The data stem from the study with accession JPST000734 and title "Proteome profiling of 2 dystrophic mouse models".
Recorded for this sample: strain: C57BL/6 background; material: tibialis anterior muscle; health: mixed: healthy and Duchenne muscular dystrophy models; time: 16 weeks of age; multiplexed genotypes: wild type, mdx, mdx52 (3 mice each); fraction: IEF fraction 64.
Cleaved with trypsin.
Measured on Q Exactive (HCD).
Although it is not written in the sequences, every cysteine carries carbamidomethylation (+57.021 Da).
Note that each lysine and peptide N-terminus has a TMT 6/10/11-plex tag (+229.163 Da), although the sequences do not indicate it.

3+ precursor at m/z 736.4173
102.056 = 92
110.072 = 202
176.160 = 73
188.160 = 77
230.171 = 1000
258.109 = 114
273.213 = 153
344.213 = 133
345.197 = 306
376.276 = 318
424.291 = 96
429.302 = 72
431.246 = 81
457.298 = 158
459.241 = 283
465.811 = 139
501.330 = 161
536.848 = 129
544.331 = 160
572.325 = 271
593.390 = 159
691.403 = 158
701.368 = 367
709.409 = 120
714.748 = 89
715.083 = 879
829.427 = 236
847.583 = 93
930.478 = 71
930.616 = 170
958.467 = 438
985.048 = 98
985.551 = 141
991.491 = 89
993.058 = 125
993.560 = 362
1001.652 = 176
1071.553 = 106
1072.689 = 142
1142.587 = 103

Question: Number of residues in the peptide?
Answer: 13 amino acid residues.

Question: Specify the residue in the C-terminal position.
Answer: K (lysine).

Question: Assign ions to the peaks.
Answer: 376.276: y1 +K; 847.583: y3 +NK; 424.291: y3^2; 345.197: b1 +D; 459.241: b2 +N; 572.325: b3 +L; 701.368: b4 +E; 829.427: b5 +Q; 958.467: b6 +E; 1071.553: b7 +I; 1142.587: b8 +A; 930.616: y4-CH4SO; 1001.652: y5-CH4SO; 1072.689: y6-CH4SO; 431.246: a2; 544.331: a3; 930.478: a6; 715.083: precursor-CH4SO^3; 102.056: imm E; 230.171: cleaved tag

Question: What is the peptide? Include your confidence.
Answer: DNLEQEIAAM[+15.9949]NKK (prob. 99%)

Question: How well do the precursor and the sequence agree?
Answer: The m/z calculates to 736.4151, so the error is +2.9 ppm.